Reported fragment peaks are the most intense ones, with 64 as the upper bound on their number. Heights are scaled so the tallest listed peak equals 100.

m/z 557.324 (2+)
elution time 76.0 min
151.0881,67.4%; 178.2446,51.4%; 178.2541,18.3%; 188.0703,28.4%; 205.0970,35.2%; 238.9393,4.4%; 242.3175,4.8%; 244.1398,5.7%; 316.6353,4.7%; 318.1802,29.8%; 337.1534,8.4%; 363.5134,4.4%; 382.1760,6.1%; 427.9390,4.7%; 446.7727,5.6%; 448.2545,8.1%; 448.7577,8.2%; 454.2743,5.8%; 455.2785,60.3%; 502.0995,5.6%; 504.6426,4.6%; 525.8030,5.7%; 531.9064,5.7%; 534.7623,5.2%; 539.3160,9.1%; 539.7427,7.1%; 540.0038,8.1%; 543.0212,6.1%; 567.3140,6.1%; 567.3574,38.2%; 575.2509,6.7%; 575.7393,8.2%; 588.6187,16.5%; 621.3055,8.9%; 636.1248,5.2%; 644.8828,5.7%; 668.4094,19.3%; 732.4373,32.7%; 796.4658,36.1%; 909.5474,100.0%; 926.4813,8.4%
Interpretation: RSPLLTQLW
Match probability: 99%
PTMs: none
Elemental formula: C52H84N14O13
Calculated mass: 1112.6342 Da
Cleavages seen: 6 of 8
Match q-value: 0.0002
Protein: B box and SPRY domain-containing protein (BSPRY, Q5W0U4)
Order not shown by the fragments: R1-S2, P3-L4
Fragment assignments: 205.0970 [y1], 244.1398 [b2], 318.1802 [y2], 454.2743 [b4], 455.2785 [b8^2], 567.3574 [b5], 668.4094 [b6], 796.4658 [b7], 909.5474 [b8]

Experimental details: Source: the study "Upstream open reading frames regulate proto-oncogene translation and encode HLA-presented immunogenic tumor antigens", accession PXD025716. The sample material stems from Homo sapiens. Conditions of this sample: material: CD34-enriched hematopoietic progenitor cells from mobilized blood; clinical group: benign (no hematological malignancy); extract: HLA class I peptides (W6/32 immunoaffinity); method: nano-LC-MS/MS, Orbitrap Fusion Lumos, CID, positive. Enzyme: none (no digestion step). Acquired with CID fragmentation.